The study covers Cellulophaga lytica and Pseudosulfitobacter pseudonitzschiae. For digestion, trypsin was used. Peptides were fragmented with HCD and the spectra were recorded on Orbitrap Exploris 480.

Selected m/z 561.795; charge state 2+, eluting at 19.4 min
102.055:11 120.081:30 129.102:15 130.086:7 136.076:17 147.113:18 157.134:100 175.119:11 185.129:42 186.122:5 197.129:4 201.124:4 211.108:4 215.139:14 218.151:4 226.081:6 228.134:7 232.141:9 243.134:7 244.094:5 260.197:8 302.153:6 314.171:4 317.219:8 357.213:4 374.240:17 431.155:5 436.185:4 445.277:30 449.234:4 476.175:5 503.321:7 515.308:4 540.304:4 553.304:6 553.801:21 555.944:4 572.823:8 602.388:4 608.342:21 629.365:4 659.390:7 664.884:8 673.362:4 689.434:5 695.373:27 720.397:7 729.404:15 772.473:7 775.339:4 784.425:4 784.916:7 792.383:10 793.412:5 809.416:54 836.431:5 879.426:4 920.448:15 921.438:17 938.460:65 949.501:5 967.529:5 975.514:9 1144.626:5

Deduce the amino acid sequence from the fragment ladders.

Neutral mass 1121.575 Da (precursor m/z 561.795, 2+).

y series, reading in from the C-terminus, initial value water plus a proton (19.018):
y1 147.113: +128.095 = K
y2 260.197: +113.084 = L/I
y3 374.240: +114.043 = N
y4 445.277: +71.037 = A
y5 608.342: +163.065 = Y
y6 695.373: +87.031 = S
y7 809.416: +114.043 = N
y8 938.460: +129.044 = E
Remainder from the last y ion to MH+: 184.12 = a gap that fits A + L/I (order open)

b series from the N-terminal end, starting value H+ (1.007):
b2 185.129: +184.122 = a gap that fits A + L/I (order open)
b3 314.171: +129.042 = E

Together the steps give {184.122}ENSYANLK, with each open stretch written as its mass. Any L could be I.

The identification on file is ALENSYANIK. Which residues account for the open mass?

- AL: calculated 184.121, observed 184.122
Peptide mass: 1121.572 Da (calculated).

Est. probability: 0.99
Fragment matches: imm(E) = 102.055 | y1-H2O = 129.102 | y1-NH3 = 130.086 | imm(Y) = 136.076 | y1 = 147.113 | a2 = 157.134 | b2 = 185.129 | internal LE-CO = 215.139 | internal EN-H2O = 226.081 | internal NI = 228.134 | internal LE = 243.134 | internal EN = 244.094 | y2 = 260.197 | b3 = 314.171 | y3-NH3 = 357.213 | y3 = 374.240 | internal NSYA = 436.185 | y4 = 445.277 | y5 = 608.342 | y6 = 695.373 | y7-NH3 = 792.383 | y7 = 809.416 | y8-H2O = 920.448 | y8-NH3 = 921.438 | y8 = 938.460